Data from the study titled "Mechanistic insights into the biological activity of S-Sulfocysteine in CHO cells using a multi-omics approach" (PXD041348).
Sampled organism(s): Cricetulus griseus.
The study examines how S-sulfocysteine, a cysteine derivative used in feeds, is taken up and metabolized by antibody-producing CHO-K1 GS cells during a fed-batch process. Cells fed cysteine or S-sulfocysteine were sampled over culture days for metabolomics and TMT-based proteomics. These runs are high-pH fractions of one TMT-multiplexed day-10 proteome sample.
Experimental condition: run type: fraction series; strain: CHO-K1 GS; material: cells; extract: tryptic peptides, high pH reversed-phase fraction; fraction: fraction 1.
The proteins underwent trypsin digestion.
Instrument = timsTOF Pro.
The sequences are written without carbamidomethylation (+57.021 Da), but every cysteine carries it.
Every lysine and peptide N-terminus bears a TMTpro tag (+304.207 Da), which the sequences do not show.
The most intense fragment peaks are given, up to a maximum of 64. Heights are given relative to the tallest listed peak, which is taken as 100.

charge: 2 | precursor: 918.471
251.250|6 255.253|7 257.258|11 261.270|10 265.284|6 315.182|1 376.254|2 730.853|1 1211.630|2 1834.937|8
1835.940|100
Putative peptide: APIEGSQAGDTAASTR (prob. 60%)
Precursor neutral mass: 1834.927 Da
Annotation: 376.254 [b1], 730.853 [y15++], 1835.940 [parent]